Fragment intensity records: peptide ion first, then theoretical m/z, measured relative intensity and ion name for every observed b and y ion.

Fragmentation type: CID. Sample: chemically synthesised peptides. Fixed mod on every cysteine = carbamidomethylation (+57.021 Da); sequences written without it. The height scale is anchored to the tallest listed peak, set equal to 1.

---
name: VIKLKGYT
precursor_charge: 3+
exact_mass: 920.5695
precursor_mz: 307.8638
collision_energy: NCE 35
productMz: [120.066,213.160,291.721,355.216,401.763,411.758,581.329]
ab: [0.250,0.170,0.040,0.230,0.410,1.000,0.020]
assignment: ["y1","b2","b5(2+)","y6(2+)","b7(2+)","y7(2+)","y5"]

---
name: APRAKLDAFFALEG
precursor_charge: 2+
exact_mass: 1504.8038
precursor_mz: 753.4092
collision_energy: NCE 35
productMz: [318.166,325.198,376.724,389.203,396.235,412.243,485.777,524.330,536.271,555.795,559.311,591.314,594.830,637.414,651.372,669.364,683.340,715.893,717.891,823.478,869.404,970.547,982.488,1110.583,1117.615,1181.620,1188.652,1301.736]
ab: [0.030,0.030,0.020,0.020,0.030,0.020,0.100,0.100,0.100,0.070,0.130,0.020,0.570,0.470,0.850,0.050,0.070,1.000,0.080,0.230,0.020,0.350,0.030,0.010,0.190,0.020,0.130,0.030]
assignment: ["y3","b3","b7(2+)","y4","b4","b8(2+)","b9(2+)","b5","y5","y10(2+)","b10(2+)","y11(2+)","b11(2+)","b6","b12(2+)","y12(2+)","y6","b13(2+)","y13(2+)","b8","y8","b9","y9","y10","b10","y11","b11","b12"]

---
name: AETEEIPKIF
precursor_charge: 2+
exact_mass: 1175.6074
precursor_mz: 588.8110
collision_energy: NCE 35
productMz: [201.087,279.170,302.135,407.265,431.177,449.729,488.771,504.318,506.271,560.220,617.402,673.304,746.445,770.357,875.487,898.452,976.535,1011.536]
ab: [0.040,0.050,0.030,0.040,0.040,0.080,0.240,1.000,0.190,0.130,0.180,0.600,0.170,0.020,0.070,0.140,0.160,0.330]
assignment: ["b2","y2","b3","y3","b4","b8(2+)","y8(2+)","y4","b9(2+)","b5","y5","b6","y6","b7","y7","b8","y8","b9"]

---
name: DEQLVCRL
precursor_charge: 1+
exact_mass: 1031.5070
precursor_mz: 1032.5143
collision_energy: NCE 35
productMz: [373.135,486.219,547.302,585.288,660.386,788.445,901.420,917.487]
ab: [0.050,0.070,0.020,0.040,0.020,0.430,0.150,1.000]
assignment: ["b3","b4","y4","b5","y5","y6","b7","y7"]

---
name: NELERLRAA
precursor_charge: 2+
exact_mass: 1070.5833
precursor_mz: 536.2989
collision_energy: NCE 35
productMz: [161.092,215.642,244.093,293.693,317.193,357.177,358.214,378.206,414.756,430.277,456.257,479.277,486.219,491.775,586.378,642.321,715.421,755.405,828.505,911.506,982.543]
ab: [0.030,0.080,0.170,0.480,0.100,0.150,0.040,0.010,1.000,0.230,0.620,0.060,0.060,0.900,0.110,0.090,0.030,0.040,0.050,0.010,0.020]
assignment: ["y2","y4(2+)","b2","y5(2+)","y3","b3","y6(2+)","b6(2+)","y7(2+)","y4","b7(2+)","y8(2+)","b4","b8(2+)","y5","b5","y6","b6","y7","b7","b8"]

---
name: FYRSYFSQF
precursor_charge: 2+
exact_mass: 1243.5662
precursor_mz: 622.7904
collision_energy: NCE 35
productMz: [294.145,311.139,381.177,432.706,467.240,467.725,476.222,528.245,540.251,549.256,554.272,691.309,717.336,778.341,864.404,934.442,951.436,1079.495]
ab: [0.080,0.030,0.140,0.020,0.240,0.040,0.060,0.110,1.000,0.080,0.030,0.010,0.190,0.090,0.550,0.090,0.230,0.240]
assignment: ["y2","b2","y3","b6(2+)","b3","y7(2+)","b7(2+)","y4","b8(2+)","y8(2+)","b4","y5","b5","y6","b6","y7","b7","b8"]

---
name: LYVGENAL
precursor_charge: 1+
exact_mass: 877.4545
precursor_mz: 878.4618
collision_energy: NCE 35
productMz: [277.155,317.182,376.223,433.245,446.225,503.246,562.287,602.314,676.330,747.367,765.378]
ab: [0.020,0.020,0.020,0.010,0.020,0.140,0.160,0.810,0.220,1.000,0.050]
assignment: ["b2","y3","b3","b4","y4","y5","b5","y6","b6","b7","y7"]

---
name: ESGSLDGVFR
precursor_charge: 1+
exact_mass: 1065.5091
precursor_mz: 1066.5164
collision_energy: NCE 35
productMz: [478.277,593.304,745.336,850.442,937.474]
ab: [1.000,0.020,0.020,0.060,0.250]
assignment: ["y4","y5","b8","y8","y9"]

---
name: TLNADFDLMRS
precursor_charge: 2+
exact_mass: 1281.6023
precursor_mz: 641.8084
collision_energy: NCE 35
productMz: [215.139,262.151,329.182,393.191,400.219,506.276,515.246,534.743,589.287,591.285,621.302,662.314,768.371,777.341,883.398,890.425,954.435,1021.466,1068.478]
ab: [0.070,0.090,0.040,0.080,0.050,0.080,0.080,0.100,1.000,0.030,0.140,0.030,0.190,0.040,0.280,0.040,0.150,0.070,0.480]
assignment: ["b2","y2","b3","y3","b4","y4","b5","y9(2+)","b10(2+)","y10(2+)","y5","b6","y6","b7","y7","b8","y8","b9","y9"]